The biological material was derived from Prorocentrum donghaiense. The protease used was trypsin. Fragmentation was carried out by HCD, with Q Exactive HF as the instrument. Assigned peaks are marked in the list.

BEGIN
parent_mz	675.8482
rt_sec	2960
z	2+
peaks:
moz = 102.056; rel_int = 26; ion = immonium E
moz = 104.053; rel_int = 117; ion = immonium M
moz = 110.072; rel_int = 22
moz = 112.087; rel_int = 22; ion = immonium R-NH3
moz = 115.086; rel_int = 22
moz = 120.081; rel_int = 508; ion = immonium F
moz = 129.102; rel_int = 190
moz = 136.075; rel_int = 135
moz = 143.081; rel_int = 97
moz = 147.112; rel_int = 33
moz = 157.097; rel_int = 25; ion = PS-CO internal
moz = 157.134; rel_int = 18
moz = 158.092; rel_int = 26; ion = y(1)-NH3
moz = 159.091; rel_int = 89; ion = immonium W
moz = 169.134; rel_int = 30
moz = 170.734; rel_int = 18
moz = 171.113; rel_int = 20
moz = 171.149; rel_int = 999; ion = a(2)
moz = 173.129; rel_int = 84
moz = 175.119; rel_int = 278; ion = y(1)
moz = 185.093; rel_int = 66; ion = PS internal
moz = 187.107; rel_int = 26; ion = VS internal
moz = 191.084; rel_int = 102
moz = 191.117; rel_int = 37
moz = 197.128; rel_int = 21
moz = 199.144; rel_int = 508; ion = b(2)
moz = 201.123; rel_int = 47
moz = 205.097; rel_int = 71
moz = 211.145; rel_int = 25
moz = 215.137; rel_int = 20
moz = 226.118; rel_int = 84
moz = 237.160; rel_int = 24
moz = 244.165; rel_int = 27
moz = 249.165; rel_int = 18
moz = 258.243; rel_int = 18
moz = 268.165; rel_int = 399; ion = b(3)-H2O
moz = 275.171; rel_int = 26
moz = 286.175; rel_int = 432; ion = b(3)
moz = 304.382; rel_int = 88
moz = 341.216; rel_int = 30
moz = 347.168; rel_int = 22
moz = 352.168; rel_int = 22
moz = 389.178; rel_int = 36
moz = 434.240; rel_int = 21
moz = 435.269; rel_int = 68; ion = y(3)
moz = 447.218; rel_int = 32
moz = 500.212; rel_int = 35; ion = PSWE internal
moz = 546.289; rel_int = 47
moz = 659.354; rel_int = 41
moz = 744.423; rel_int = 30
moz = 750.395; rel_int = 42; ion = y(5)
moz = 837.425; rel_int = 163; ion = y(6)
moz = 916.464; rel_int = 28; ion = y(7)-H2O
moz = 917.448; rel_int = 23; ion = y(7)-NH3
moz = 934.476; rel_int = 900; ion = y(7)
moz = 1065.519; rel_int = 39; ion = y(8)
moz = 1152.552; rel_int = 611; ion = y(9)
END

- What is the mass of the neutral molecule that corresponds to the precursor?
  The expression (m/z − 1.00728) × 2 evaluates to 1349.682 Da.

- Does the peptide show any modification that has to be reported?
  Negative.

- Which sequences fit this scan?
  1. VVSMPSWELFR (near certain)

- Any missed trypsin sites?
  No site was missed.

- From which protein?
  Transketolase-like pyrimidine-binding domain-containing protein (PCOR1329_LOCUS49995, A0ABN9UPY4, Prorocentrum cordatum), residues 604 to 614 (shared; other genes: 7).

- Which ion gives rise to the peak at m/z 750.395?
  m/z 750.395 is labelled y(5), which refers to the last 5 residues (WELFR), charge 1+.